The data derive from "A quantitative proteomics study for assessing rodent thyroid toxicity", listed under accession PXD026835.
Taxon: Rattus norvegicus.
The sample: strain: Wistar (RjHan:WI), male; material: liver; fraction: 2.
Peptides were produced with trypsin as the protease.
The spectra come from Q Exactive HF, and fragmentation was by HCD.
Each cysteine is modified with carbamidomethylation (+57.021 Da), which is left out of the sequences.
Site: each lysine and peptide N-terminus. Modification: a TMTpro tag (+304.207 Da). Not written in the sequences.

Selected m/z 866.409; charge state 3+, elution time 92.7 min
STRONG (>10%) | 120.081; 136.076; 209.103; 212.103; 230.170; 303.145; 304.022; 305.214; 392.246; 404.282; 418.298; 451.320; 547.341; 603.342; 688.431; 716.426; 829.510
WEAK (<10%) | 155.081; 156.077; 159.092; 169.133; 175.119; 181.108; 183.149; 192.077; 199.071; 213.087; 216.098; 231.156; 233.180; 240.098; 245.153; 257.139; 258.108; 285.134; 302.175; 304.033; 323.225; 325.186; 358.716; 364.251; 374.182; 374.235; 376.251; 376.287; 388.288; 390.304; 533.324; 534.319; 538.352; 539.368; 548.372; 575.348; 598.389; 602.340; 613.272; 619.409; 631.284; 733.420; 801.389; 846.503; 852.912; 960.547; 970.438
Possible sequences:
1) SPNIIMSDADM[+15.9949]DWAVEQAHF - likely
2) SPNIIM[+15.9949]SDADMDWAVEQAHF - unlikely
Protein match: Aldehyde dehydrogenase, mitochondrial (Aldh2, P11884); Organism: Rattus norvegicus; Observed mass: 2596.205 Da
Fragment assignments (best match):
imm F 120.08
imm W 159.09
int AH-CO 181.11
int AH 209.10
int PN 212.10
int EQ-H2O 240.10
int EQ 258.11
y2-H2O 285.13
y2 303.15
whole tag 305.21
int PNI 325.19
a1 364.25
y3 374.18
b1 392.25
a3 575.35
b3 603.34
y5-H2O 613.27
y5 631.28
a4 688.43
b4 716.43
y7 801.39
b5 829.51
b6 960.55
y8-NH3 970.44